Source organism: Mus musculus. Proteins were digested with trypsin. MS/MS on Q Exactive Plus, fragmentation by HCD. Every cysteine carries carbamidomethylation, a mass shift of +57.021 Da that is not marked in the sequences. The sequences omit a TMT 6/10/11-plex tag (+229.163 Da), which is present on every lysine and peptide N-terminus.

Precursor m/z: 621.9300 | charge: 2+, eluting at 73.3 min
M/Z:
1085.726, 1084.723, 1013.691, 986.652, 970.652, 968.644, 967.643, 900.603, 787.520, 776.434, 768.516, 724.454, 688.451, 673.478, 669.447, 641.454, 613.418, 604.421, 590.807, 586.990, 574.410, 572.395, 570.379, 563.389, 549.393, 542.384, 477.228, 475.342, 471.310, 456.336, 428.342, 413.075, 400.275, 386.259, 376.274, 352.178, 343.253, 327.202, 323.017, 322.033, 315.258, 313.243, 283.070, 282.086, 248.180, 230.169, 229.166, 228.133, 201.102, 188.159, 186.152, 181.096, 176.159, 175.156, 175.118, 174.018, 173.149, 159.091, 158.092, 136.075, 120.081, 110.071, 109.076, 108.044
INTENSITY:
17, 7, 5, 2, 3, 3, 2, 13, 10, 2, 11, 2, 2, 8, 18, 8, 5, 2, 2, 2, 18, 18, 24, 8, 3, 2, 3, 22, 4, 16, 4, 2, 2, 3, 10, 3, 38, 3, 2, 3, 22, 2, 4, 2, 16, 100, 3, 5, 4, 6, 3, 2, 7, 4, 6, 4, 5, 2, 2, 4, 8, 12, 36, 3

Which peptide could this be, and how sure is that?
LLNVVKV - 0.99

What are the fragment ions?
y_2 at 475.342 | y_3 at 574.410 | y_4 at 673.478 | y_5 at 787.520 | y_6 at 900.603 | b_1 at 343.253 | b_2 at 456.336 | b_3 at 570.379 | b_4 at 669.447 | b_5 at 768.516 | b_6++ at 563.389 | a_1 at 315.258 | a_2 at 428.342 | a_3 at 542.384 | a_4 at 641.454 | precursor-NH3++ at 613.418 | internal LNV at 327.202 | intact tag at 230.169

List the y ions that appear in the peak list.
y2, y3, y4, y5 and y6.

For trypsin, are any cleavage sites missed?
Number missed: 1, directly after K6.

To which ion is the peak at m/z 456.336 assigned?
That peak, m/z 456.336, is b_2: the first 2 residues (LL), charge 1+.

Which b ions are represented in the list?
b1, b2, b3, b4, b5 and b6.